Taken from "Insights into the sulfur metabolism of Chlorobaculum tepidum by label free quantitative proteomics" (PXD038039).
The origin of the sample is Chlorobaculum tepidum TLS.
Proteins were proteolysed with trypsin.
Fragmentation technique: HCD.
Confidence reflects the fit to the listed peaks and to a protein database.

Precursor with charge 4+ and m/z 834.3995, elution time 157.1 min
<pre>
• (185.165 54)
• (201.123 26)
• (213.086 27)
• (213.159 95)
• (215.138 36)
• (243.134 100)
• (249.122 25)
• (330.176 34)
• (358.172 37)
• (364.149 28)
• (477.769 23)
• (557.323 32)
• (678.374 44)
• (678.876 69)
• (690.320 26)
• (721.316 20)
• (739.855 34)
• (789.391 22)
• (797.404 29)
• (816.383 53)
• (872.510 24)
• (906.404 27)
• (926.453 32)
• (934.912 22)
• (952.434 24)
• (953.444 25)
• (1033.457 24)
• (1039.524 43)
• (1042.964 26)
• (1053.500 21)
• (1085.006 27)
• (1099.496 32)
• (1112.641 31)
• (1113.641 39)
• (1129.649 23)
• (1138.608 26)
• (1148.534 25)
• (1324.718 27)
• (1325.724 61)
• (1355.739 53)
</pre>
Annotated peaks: 797.404 (y7), 926.453 (y8 +E), 1039.524 (y9 +I), 1138.608 (y10 +V), 690.320 (b6), 789.391 (b7 +V), 739.855 (b13²⁺), 906.404 (b16²⁺ +M(ox)GE), 934.912 (b17²⁺ +G), 1148.534 (b22²⁺), 1033.457 (b20-H2O²⁺)
Possible sequences:
1. ASRPYDVDRDGFVM(ox)GEGAGSLVIETYESAVK	very likely, 90%
Modifications: oxidation on M14
Intensity explained: 22%
Cleavages seen: 9 of 30
From protein: 3-oxoacyl-[acyl-carrier-protein] synthase 2 (fabF, Q8KAN8)
Protein's organism: Chlorobaculum tepidum
Neutral mass: 3333.569 Da
Order not fixed by the main ion series: A1-D6, D8-V13, M14-E16, A18-L21, T25-K31